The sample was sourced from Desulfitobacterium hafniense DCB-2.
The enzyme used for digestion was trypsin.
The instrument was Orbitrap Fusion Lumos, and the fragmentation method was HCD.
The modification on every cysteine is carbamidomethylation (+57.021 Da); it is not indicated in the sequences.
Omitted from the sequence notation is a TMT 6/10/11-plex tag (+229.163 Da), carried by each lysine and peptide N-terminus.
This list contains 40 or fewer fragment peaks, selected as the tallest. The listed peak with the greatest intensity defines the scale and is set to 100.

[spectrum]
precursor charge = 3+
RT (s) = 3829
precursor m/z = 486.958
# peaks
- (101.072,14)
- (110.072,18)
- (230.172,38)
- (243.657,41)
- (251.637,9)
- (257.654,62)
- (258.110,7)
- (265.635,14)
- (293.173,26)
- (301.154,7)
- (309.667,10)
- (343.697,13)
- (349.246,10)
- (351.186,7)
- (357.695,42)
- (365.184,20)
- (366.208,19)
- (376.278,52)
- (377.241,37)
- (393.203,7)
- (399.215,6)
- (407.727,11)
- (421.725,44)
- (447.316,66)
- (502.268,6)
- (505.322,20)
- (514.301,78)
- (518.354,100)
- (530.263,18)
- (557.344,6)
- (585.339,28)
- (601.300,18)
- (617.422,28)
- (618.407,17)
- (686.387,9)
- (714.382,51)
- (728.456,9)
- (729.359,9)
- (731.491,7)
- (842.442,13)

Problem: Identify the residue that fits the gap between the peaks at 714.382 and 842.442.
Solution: The residue matching the gap of 128.060 is glutamine (Q), residue mass 128.059.

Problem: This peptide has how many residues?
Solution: The peptide is 9 residues long.

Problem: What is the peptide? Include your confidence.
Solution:
1. FHAEQVAAK	0.99

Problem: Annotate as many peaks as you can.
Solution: 101.072 -> Imm-Q | 110.072 -> Imm-H | 230.172 -> tag ion | 257.654 -> b2^2 | 258.110 -> internal EQ | 293.173 -> b3^2 | 349.246 -> a1 | 357.695 -> b4^2 | 376.278 -> y1 | 377.241 -> b1 | 421.725 -> b5^2 | 447.316 -> y2 | 514.301 -> b2 | 518.354 -> y3 | 557.344 -> a3 | 585.339 -> b3 | 617.422 -> y4 | 686.387 -> a4 | 714.382 -> b4 | 728.456 -> y5-NH3 | 842.442 -> b5

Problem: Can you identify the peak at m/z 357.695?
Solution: m/z 357.695 represents b4^2, namely the first 4 residues (FHAE), charge 2+.

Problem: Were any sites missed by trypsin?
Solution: Count: 0.